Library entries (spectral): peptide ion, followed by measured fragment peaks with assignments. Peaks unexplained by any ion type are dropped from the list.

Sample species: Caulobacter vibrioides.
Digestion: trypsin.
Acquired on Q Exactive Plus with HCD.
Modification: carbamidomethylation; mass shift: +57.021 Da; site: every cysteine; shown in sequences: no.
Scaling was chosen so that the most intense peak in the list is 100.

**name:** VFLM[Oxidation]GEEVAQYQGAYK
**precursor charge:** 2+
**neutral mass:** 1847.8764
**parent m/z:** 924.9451
* 219.149 -> 80 "a2"
* 247.145 -> 98 "b2"
* 360.228 -> 30 "b3"
* 438.234 -> 31 "y4"
* 566.299 -> 21 "y5"
* 729.356 -> 28 "y6"
* 928.446 -> 100 "y8"
* 1156.556 -> 22 "y10"
* 1342.638 -> 70 "y12"
Estimated confidence: secure